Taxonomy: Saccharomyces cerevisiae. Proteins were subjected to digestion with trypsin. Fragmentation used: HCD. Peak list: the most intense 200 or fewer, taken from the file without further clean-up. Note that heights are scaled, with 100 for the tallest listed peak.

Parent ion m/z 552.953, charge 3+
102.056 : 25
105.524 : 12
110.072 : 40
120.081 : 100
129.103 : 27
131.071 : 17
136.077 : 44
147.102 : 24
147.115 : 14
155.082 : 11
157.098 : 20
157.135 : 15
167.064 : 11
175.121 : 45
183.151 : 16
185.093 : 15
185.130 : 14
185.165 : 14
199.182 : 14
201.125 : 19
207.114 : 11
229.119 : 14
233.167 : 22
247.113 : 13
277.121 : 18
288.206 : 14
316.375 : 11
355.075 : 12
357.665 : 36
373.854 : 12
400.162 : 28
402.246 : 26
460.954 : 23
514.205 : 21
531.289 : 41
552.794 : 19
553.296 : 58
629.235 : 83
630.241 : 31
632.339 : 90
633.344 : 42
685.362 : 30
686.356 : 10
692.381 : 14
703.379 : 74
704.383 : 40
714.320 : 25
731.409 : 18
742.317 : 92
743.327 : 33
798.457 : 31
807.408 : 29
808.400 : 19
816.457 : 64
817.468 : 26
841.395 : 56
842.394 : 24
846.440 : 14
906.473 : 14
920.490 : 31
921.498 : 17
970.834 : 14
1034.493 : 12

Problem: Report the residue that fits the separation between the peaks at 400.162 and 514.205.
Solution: The gap amounts to 114.043; the matching residue is asparagine (N) at residue mass 114.043.

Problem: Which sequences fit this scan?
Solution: DFHNDIVLATENLR - 0.99

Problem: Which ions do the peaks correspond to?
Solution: Imm-E 102.056, Imm-H 110.072, Imm-F 120.081, internal-LA-CO 157.135, y1 175.121, internal-LA 185.130, internal-DI-CO 201.125, internal-DI 229.119, y2 288.206, b3 400.162, y3 402.246, b4 514.205, y4 531.289, b5 629.235, b5 iso1 630.241, y5 632.339, y5 iso1 633.344, y6-H2O 685.362, y6-NH3 686.356, y6 703.379, y6 iso1 704.383, a6 714.320, b6 742.317, b6 iso1 743.327, y7-H2O 798.457, y7 816.457, y7 iso1 817.468, b7 841.395, b7 iso1 842.394

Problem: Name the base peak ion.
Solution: What appears at m/z 120.081 is Imm-F, namely the immonium ion of phenylalanine.

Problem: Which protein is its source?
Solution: tRNA modification GTPase MSS1, mitochondrial (MSS1, P32559), residues 482 to 495.